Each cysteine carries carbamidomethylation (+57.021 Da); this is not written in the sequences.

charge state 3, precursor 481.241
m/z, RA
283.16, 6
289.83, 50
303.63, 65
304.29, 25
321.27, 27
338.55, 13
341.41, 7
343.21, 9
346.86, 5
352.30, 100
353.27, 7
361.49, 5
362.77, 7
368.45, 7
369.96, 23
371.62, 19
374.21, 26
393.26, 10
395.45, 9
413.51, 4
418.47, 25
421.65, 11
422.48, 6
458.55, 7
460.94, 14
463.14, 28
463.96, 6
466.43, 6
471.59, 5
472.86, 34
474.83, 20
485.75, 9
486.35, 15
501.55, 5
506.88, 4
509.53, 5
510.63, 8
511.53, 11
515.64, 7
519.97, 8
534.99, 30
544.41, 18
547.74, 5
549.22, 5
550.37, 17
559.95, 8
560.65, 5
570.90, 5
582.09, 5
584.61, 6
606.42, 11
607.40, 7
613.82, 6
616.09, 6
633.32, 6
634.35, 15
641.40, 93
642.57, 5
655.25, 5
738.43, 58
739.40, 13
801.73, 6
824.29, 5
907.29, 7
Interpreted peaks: {"y3 +AQR": 374.21, "y5 +AV": 544.41, "y6 +P": 641.40, "y6^2+": 321.27, "y7 +P": 738.43, "y7^2+": 369.96, "y8^2+ +P": 418.47, "y10^2+ +PS(ph)": 550.37, "b2 +RW": 343.21, "b4^2+ +PS(ph)": 304.29, "b9^2+": 534.99, "b5-98": 606.42, "b5-98^2+": 303.63, "b6-98^2+": 352.30, "b11^2+ or y11-18^2+": 634.35, "y6 M+1": 642.57, "y7 M+1": 739.40}
Best hit: RWPS(ph)PPPAVAQR (confidence 99%)
Elemental formula: C62H97N20O18P; Calculated monoisotopic mass: 1440.7027 Da; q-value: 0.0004; Order not fixed by the main ion series: R1-W2, P3-S4, A8-V9, A10-R12

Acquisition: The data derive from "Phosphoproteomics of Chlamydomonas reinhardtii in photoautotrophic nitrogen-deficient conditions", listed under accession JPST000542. Experimental condition: organism: Chlamydomonas reinhardtii; material: cells; genotype: wild type; medium: photoautotrophic, nitrogen-deficient, air with 5% CO2. Cleaved with trypsin. Recorded on LTQ Orbitrap. Fragment m/z values are accurate only to about 0.5.